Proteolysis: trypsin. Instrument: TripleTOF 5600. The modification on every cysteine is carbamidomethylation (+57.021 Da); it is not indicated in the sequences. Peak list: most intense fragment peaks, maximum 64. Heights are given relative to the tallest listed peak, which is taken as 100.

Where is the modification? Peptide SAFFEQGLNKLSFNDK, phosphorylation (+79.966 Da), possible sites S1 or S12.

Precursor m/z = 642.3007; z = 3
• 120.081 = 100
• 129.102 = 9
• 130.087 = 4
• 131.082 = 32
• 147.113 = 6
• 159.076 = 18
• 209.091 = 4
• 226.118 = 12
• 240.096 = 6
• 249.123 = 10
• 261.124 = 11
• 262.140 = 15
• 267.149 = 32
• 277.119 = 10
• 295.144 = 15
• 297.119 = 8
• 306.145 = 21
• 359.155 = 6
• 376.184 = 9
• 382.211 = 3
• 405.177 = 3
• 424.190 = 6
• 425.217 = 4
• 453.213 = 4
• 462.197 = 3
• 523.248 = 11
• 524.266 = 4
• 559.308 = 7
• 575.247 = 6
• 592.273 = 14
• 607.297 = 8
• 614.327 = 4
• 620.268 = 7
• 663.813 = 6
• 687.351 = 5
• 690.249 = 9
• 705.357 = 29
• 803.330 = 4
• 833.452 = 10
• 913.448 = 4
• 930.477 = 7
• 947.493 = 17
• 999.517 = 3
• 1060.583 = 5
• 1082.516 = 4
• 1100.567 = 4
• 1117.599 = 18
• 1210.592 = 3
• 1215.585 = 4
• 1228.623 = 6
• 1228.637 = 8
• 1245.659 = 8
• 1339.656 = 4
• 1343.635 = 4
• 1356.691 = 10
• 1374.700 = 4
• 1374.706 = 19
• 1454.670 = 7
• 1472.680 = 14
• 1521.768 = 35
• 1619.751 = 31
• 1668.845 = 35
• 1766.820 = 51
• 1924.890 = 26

S12, not S1, is consistent with b(3) at 306.145, y(13) at 1619.751 and y(14) at 1766.820. The residue carrying it is S12: SAFFEQGLNKLS[+79.9663]FNDK.

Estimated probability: 0.99
Fragment annotation: 147.113 y(1) +K, 262.140 y(2) +D, 376.184 y(3) +N, 523.248 y(4) +F, 690.249 y(5) +S[+79.9663], 803.330 y(6) +L, 1215.585 y(10), 1343.635 y(11) +Q, 1472.680 y(12) +E, 1619.751 y(13) +F, 1766.820 y(14) +F, 159.076 b(2) +SA, 306.145 b(3) +F, 453.213 b(4) +F, 129.102 y(1)-H2O, 130.087 y(1)-NH3, 359.155 y(3)-NH3, 592.273 y(5)-H3PO4, 705.357 y(6)-H3PO4, 833.452 y(7)-H3PO4, 947.493 y(8)-H3PO4, 1060.583 y(9)-H3PO4, 1117.599 y(10)-H3PO4, 559.308 y(10)-H3PO4^2, 1245.659 y(11)-H3PO4, 663.813 y(11)-NH3^2, 1374.700 y(12)-H3PO4, 1454.670 y(12)-H2O, 1521.768 y(13)-H3PO4, 1668.845 y(14)-H3PO4, 131.082 a(2), 425.217 a(4), 1924.890 precursor, 249.123 internal FE-CO, 267.149 internal FF-CO, 277.119 internal FE, 295.144 internal FF, 405.177 internal FEQ, 424.190 internal FFE, 462.197 internal FEQG, 120.081 F immonium